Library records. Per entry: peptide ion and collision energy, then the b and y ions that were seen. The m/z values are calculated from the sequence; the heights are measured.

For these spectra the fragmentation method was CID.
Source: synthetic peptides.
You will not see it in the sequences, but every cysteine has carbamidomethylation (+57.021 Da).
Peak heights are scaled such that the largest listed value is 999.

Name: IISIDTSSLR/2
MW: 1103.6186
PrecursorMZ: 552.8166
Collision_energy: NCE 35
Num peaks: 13
227.18 180 b2
314.21 80 b3
375.24 30 y3
427.29 70 b4
439.73 30 y8²⁺
462.27 40 y4
496.27 110 y9²⁺
542.32 50 b5
563.31 100 y5
678.34 749 y6
791.43 100 y7
878.46 999 y8
991.54 20 y9

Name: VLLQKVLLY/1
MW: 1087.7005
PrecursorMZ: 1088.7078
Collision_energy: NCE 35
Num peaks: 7
454.30 50 b4
582.40 100 b5
635.41 20 y5
681.47 200 b6
794.55 290 b7
876.56 10 y7
907.63 999 b8

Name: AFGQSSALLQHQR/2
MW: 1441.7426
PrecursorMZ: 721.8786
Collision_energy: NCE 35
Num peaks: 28
219.11 37 b2
276.13 37 b3
303.18 185 y2
404.19 62 b4
433.25 25 y7²⁺
440.24 604 y3
476.77 12 y8²⁺
491.22 74 b5
520.29 86 y9²⁺
568.30 789 y4
570.79 37 b11²⁺
578.26 37 b6
584.32 210 y10²⁺
612.83 938 y11²⁺
634.82 62 b12²⁺
649.29 99 b7
681.38 999 y5
686.36 333 y12²⁺
762.38 123 b8
794.46 592 y6
865.50 333 y7
875.46 173 b9
952.53 469 y8
1003.52 136 b10
1039.56 579 y9
1140.58 284 b11
1224.64 62 y11
1268.64 136 b12

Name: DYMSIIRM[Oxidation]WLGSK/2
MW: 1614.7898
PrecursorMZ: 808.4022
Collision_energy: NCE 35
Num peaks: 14
291.17 200 y3
404.25 67 y4
603.84 133 y10²⁺
669.36 133 y11²⁺
737.37 67 y6
750.89 999 y12²⁺
879.44 133 b7
893.47 133 y7
1006.55 133 y8
1026.47 67 b8
1212.55 133 b9
1325.64 333 b10
1382.66 133 b11
1469.69 67 b12

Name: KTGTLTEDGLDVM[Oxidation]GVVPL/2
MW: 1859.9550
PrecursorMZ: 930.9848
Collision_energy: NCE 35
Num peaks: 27
328.22 110 y3
388.22 10 b4
484.31 20 y5
501.30 50 b5
602.35 40 b6
615.81 10 b12²⁺
631.35 50 y6
689.33 40 b13²⁺
717.84 30 b14²⁺
730.42 50 y7
731.39 90 b7
767.38 300 b15²⁺
816.91 919 b16²⁺
845.44 20 y8
846.42 140 b8
865.44 320 b17²⁺
903.44 90 b9
1015.55 40 y10
1016.53 150 b10
1130.58 20 y11
1131.55 80 b11
1230.62 110 b12
1259.62 20 y12
1360.67 30 y13
1377.66 60 b13
1533.75 240 b15
1632.81 999 b16

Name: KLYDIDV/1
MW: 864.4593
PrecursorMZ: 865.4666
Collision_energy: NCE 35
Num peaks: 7
346.20 30 y3
405.25 170 b3
520.28 440 b4
624.29 110 y5
633.36 999 b5
737.37 60 y6
748.39 939 b6

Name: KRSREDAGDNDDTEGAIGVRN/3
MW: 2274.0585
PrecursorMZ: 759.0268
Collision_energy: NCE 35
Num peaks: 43
264.67 20 b4²⁺
285.20 20 b2
315.19 20 y6²⁺
329.19 90 b5²⁺
372.24 40 b3
386.71 759 b6²⁺
408.22 10 y8²⁺
422.23 20 b7²⁺
445.25 70 y4
450.74 30 b8²⁺
508.25 999 b9²⁺
528.34 20 b4
558.34 70 y5
565.27 50 b10²⁺
573.77 20 y11²⁺
622.78 619 b11²⁺
629.37 40 y6
630.79 20 y12²⁺
657.38 20 b5
680.30 849 b12²⁺
686.39 260 y7
688.31 20 y13²⁺
716.82 210 y14²⁺
730.82 80 b13²⁺
772.41 30 b6
795.34 260 b14²⁺
815.44 90 y8
823.85 50 b15²⁺
859.37 120 b16²⁺
900.46 80 b8
916.48 759 y9
944.42 110 b18²⁺
952.42 20 y18²⁺
993.96 80 b19²⁺
995.94 120 y19²⁺
1015.49 100 b9
1031.51 380 y10
1072.01 30 b20²⁺
1129.53 20 b10
1146.54 60 y11
1244.56 80 b11
1260.58 350 y12
1503.67 150 y15

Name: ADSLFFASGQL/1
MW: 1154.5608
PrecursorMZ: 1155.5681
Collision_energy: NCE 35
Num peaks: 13
404.21 10 y4
475.25 30 y5
534.26 20 b5
622.32 110 y6
681.32 130 b6
752.36 280 b7
769.39 60 y7
839.39 180 b8
882.47 40 y8
896.41 140 b9
969.50 50 y9
1024.47 999 b10
1084.53 20 y10

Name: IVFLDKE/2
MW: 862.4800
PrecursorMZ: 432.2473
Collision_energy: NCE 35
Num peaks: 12
148.06 30 y1
213.16 350 b2
326.17 40 y5²⁺
358.72 20 b6²⁺
360.23 50 b3
391.18 50 y3
473.31 30 b4
504.27 80 y4
588.34 20 b5
651.33 999 y5
716.43 50 b6
750.40 30 y6

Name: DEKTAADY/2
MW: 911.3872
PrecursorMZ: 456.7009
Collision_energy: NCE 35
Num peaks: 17
182.08 579 y1
237.61 70 b4²⁺
245.08 220 b2
297.11 320 y2
308.65 60 b6²⁺
334.67 20 y6²⁺
366.16 999 b7²⁺
368.15 90 y3
373.17 60 b3
399.19 230 y7²⁺
439.18 549 y4
474.22 40 b4
540.23 170 y5
545.26 110 b5
616.29 330 b6
668.33 470 y6
731.32 889 b7

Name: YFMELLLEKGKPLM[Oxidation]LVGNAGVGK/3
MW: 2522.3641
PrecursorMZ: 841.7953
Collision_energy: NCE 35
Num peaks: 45
303.20 39 y3
311.14 157 b2
360.22 78 y4
407.74 20 y9²⁺
431.26 59 y5
442.18 98 b3
481.26 39 y10²⁺
545.30 39 y6
571.22 176 b4
584.31 20 b9²⁺
586.33 705 y12²⁺
602.33 588 y7
612.82 20 b10²⁺
650.38 196 y13²⁺
676.87 98 b11²⁺
678.89 685 y14²⁺
684.31 313 b5
701.39 333 y8
725.39 59 b12²⁺
742.93 823 y15²⁺
781.94 118 b13²⁺
797.39 490 b6
807.46 862 y16²⁺
814.48 783 y9
855.45 39 b14²⁺
864.00 999 y17²⁺
910.47 235 b7
912.00 333 b15²⁺
920.54 901 y18²⁺
961.51 372 y10
977.08 646 y19²⁺
1039.52 274 b8
1041.60 607 y20²⁺
1047.06 118 b18²⁺
1082.58 39 b19²⁺
1107.12 960 y21²⁺
1111.09 78 b20²⁺
1160.63 255 b21²⁺
1167.61 98 b9
1171.65 392 y12
1180.66 118 y22²⁺
1189.14 98 b22²⁺
1224.63 137 b10
1352.73 392 b11
1356.77 39 y14